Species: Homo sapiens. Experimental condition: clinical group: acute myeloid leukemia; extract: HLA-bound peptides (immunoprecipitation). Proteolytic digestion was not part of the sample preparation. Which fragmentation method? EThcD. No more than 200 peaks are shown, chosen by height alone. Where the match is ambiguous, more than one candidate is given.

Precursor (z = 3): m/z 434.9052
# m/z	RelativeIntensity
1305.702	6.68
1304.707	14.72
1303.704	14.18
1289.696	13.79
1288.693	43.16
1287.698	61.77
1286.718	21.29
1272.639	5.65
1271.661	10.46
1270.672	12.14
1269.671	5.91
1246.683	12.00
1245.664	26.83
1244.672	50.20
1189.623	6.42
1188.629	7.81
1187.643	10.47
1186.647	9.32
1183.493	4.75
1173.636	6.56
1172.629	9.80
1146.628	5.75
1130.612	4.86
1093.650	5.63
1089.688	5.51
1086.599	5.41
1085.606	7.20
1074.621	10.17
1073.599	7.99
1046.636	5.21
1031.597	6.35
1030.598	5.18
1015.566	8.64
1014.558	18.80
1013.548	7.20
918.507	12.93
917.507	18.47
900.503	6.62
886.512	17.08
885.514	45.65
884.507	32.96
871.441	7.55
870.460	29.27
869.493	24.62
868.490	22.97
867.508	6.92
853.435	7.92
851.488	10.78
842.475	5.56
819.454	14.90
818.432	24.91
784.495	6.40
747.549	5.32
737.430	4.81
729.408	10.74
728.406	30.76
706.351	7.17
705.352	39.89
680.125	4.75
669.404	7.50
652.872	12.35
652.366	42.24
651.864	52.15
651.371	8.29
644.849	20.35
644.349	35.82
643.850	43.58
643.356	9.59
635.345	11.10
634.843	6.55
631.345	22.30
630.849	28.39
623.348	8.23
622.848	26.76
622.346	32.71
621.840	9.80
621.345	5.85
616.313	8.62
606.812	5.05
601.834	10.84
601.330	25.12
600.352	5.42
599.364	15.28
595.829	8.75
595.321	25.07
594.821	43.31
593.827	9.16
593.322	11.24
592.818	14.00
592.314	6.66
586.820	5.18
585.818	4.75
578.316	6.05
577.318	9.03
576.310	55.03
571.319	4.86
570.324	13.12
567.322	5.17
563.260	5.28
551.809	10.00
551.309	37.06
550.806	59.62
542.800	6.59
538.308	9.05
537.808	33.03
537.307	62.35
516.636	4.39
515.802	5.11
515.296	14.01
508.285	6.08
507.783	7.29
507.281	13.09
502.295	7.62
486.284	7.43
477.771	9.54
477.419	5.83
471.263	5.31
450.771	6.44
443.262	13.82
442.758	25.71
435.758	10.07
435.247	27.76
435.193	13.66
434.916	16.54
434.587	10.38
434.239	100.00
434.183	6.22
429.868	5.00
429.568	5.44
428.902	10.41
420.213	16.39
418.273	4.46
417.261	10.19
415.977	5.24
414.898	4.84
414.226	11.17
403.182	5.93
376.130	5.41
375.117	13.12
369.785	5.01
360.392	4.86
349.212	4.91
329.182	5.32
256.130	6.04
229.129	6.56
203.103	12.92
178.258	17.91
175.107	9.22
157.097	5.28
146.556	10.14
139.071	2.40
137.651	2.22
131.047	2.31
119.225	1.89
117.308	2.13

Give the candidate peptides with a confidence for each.
TTAEREIVRDI
Confidence: high

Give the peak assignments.
a2 175.107
b2 203.103
b3-H2O 256.130
b4 403.182
c4 420.213
parent-H2O^3+ 428.902
z7^2+ 442.758
z7^2+ isotope 443.262
y7^2+ 450.771
z4 486.284
y4 502.295
z8^2+ 507.281
z8^2+ isotope 507.783
z8^2+ 2nd isotope 508.285
y8^2+ 515.296
y8^2+ isotope 515.802
c9^2+ 537.307
c9^2+ isotope 537.808
c9^2+ 2nd isotope 538.308
z9^2+ 542.800
y9^2+ 550.806
y9^2+ isotope 551.309
y9^2+ 2nd isotope 551.809
c5 576.310
c5 isotope 577.318
y10-NH3^2+ 592.818
y10-NH3^2+ isotope 593.322
y10-NH3^2+ 2nd isotope 593.827
c10^2+ 594.821
c10^2+ isotope 595.321
c10^2+ 2nd isotope 595.829
z5 599.364
y10^2+ 601.330
y10^2+ isotope 601.834
c6 705.352
c6 isotope 706.351
z6 728.406
z6 isotope 729.408
c7 818.432
z7 884.507
z7+H 885.514
z7+H isotope 886.512
c8 917.507
c8 isotope 918.507
z8 1013.548
z8+H 1014.558
z8+H isotope 1015.566
c9 1073.599
z10+H 1186.647
z10+H isotope 1187.643
c10 1188.629
c10 isotope 1189.623

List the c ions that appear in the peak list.
c4, c5, c6, c7, c8, c9 and c10.